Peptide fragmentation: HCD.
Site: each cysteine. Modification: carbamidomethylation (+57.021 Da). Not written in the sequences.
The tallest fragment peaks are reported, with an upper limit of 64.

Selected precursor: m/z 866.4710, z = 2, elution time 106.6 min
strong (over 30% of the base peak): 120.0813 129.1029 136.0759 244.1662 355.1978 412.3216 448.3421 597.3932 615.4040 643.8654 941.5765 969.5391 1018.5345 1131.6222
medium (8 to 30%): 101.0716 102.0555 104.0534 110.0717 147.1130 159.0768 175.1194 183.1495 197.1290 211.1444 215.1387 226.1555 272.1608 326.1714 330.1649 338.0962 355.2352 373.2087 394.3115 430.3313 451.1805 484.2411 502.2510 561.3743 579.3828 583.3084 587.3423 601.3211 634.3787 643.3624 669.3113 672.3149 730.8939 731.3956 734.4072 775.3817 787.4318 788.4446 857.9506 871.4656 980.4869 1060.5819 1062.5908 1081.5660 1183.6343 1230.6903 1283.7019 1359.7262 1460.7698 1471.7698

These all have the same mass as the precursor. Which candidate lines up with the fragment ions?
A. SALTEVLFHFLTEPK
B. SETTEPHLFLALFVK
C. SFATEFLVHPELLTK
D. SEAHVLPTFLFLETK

(A)
The matched b and y ions number 17 for A, 1 for B, 1 for C and 1 for D.

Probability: 99%
Ion assignments: 147.1130 (y1) | 244.1662 (y2) | 587.3423 (y5) | 734.4072 (y6) | 871.4656 (y7) | 1018.5345 (y8) | 1131.6222 (y9) | 1230.6903 (y10) | 1460.7698 (y12) | 730.8939 (y12^2) | 787.4318 (y13^2) | 159.0768 (b2) | 272.1608 (b3) | 373.2087 (b4) | 502.2510 (b5) | 601.3211 (b6) | 1359.7262 (b12) | 129.1029 (y1-H2O) | 226.1555 (y2-H2O) | 355.1978 (b4-H2O) | 484.2411 (b5-H2O) | 583.3084 (b6-H2O) | 857.9506 (p-NH3^2) | 330.1649 (internal-TEV) | 102.0555 (E immonium) | 110.0717 (H immonium) | 120.0813 (F immonium)